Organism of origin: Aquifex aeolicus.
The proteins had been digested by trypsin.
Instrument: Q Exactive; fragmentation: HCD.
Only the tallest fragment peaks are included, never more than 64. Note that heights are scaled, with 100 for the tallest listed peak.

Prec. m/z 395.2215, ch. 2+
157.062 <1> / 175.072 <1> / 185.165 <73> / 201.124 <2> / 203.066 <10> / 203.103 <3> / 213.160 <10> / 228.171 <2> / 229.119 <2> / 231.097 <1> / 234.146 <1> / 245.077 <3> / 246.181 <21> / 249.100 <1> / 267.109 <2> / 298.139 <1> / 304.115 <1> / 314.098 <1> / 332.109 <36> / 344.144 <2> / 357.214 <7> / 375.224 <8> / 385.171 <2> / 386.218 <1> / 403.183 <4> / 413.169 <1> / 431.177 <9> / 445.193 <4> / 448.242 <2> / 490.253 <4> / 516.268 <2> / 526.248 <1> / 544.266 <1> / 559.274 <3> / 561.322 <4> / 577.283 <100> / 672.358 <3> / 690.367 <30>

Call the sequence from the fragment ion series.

For the precursor at m/z 395.2215 in charge state 2+, the neutral mass is 788.428 Da.

y ladder from the C-terminus, baseline water + proton = 19.018:
y2 246.181: +227.163 = a gap that fits K + V (order open)
y3 375.224: +129.043 = E
y4 490.253: +115.029 = D
y5 577.283: +87.030 = S
y6 690.367: +113.084 = L/I
Intact peptide (MH+) less the final y ion: 99.07 = V

b series, N-terminal residue first, counted from a proton (1.007):
b2 213.160: +212.153 = a gap that fits L/I + V (order open)
b ion 544.266: +331.106 = unidentified residues
From the final b ion to the full peptide (MH+, water subtracted): 227.16 = a gap that fits K + V (order open)

Combined: VLSDE(227.163 Da). These steps give only the mass of each gap. Any L could be I.

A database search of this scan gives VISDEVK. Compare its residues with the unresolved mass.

227.163 = VK (calculated 227.163)
Whole peptide: calculated 788.428 Da, measured 788.428.

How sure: secure
Peak labels:
175.072 int SD-CO
185.165 a2
201.124 int IS
203.066 int SD
213.160 b2
228.171 y2-H2O
229.119 int EV
245.077 int DE
246.181 y2
314.098 int SDE-H2O
332.109 int SDE
344.144 int DEV
357.214 y3-H2O
375.224 y3
386.218 parent-H2O²⁺
431.177 int SDEV
445.193 int ISDE
490.253 y4
516.268 a5
526.248 b5-H2O
544.266 b5
559.274 y5-H2O
577.283 y5
672.358 y6-H2O
690.367 y6